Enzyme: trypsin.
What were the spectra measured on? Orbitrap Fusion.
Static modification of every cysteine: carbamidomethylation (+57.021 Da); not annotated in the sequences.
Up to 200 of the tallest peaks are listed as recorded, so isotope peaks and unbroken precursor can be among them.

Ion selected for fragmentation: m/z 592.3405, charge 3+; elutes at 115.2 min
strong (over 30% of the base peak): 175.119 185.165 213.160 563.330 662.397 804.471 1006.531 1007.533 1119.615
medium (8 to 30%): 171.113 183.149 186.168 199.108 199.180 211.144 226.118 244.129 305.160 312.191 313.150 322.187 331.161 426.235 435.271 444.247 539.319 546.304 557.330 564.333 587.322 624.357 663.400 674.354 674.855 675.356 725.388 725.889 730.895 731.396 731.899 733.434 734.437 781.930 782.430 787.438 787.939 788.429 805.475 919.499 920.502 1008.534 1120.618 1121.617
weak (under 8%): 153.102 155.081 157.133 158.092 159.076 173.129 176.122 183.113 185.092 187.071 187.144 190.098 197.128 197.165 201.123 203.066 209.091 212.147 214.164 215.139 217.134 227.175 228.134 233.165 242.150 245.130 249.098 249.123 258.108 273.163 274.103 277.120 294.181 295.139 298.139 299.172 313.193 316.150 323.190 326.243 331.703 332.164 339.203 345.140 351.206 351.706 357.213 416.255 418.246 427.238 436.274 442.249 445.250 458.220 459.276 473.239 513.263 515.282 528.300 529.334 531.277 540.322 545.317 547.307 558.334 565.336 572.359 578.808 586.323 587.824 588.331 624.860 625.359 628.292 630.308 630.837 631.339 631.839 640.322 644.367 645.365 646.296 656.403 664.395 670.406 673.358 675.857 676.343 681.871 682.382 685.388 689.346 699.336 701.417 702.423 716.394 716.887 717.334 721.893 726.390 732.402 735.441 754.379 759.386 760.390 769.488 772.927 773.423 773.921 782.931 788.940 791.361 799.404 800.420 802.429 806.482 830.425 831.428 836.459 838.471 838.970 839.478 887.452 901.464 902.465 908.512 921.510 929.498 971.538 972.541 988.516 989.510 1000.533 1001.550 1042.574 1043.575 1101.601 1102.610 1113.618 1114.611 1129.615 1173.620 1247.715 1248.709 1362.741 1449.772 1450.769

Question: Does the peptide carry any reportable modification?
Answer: Nope.

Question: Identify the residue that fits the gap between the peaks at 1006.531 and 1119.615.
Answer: The gap comes to 113.084. The residue that fits is leucine or isoleucine (L/I), residue mass 113.084.

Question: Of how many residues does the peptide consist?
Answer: The peptide is 16 residues long.

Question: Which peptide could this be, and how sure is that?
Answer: VLISDKLSDAAVQIFR
Reliability: 0.99
Runners-up: none

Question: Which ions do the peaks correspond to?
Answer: 185.165 a(2), 1006.531 y(9), 563.330 y(4), 213.160 b(2), 1119.615 y(10), 1007.533 y(9) isotope, 662.397 y(5), 804.471 y(7), 175.119 y(1), 435.271 y(3), 733.434 y(6), 1120.618 y(10) isotope, 444.247 internal ISDK, 919.499 y(8), 322.187 y(2), 787.438 y(7)-NH3, 244.129 internal DK, 781.930 y(14)++, 564.333 y(4) isotope, 805.475 y(7) isotope, 782.430 y(14)++ isotope, 331.161 internal SDK, 171.113 internal AV, 663.400 y(5) isotope, 725.388 y(13)++, 199.180 internal LI-CO, 546.304 y(4)-NH3, 920.502 y(8) isotope, 1008.534 y(9) 2nd isotope, 186.168 a(2) isotope, 734.437 y(6) isotope, 725.889 y(13)++ isotope, 305.160 y(2)-NH3, 313.150 internal SDK-H2O, 624.357 y(11)++, 1121.617 y(10) 2nd isotope, 436.274 y(3) isotope, 228.134 internal VQ, 545.317 y(4)-H2O, 782.931 y(14)++ 2nd isotope, 624.860 y(11)++ isotope, 1113.618 b(11), 838.471 y(15)++, 214.164 b(2) isotope, 201.123 internal IS, 227.175 internal LI, 971.538 b(9), 316.150 internal ISD, 445.250 internal ISDK isotope, 158.092 y(1)-NH3, 726.390 y(13)++ 2nd isotope, 173.129 internal IS-CO, 245.130 internal DK isotope, 1449.772 y(13), 681.871 y(12)++, 989.510 y(9)-NH3, 1042.574 b(10), 773.423 y(14)-NH3++, 187.071 internal DA, 332.164 internal SDK isotope, 528.300 b(5), 345.140 internal SDAA, 357.213 internal DKL, 838.970 y(15)++ isotope, 547.307 y(4)-NH3 isotope, 988.516 y(9)-H2O, 1362.741 y(12), 323.190 y(2) isotope, 203.066 internal SD, 326.243 b(3), 772.927 y(14)-H2O++, 299.172 internal AVQ, 1247.715 y(11), 298.139 internal ISD-H2O, 921.510 y(8) 2nd isotope, 274.103 internal SDA, 418.246 y(3)-NH3, 1101.601 y(10)-H2O, 839.478 y(15)++ 2nd isotope, 242.150 internal QI, 258.108 internal DAA, 565.336 y(4) 2nd isotope, 806.482 y(7) 2nd isotope, 972.541 b(9) isotope, 1450.769 y(13) isotope, 773.921 y(14)-NH3++ isotope, 1102.610 y(10)-H2O isotope, 331.703 y(5)++, 735.441 y(6) 2nd isotope, 159.076 internal DA-CO, 183.113 internal IS-H2O, 656.403 b(6), 673.358 y(12)-NH3++, 625.359 y(11)++ 2nd isotope, 769.488 b(7), 1043.575 b(10) isotope, 1248.709 y(11) isotope, 176.122 y(1) isotope

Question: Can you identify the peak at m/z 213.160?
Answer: m/z 213.160, ion b(2), the first 2 residues (VL), charge 1+.

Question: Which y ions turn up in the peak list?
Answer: y1, y2, y3, y4, y5, y6, y7, y8, y9, y10, y11, y12, y13, y14 and y15.

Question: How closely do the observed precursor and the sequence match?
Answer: Using the theoretical m/z of 592.3402, one obtains an error of +0.4 ppm.

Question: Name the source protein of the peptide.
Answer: D-3-phosphoglycerate dehydrogenase (serA, Q5LN57, Ruegeria pomeroyi), residues 5 to 20.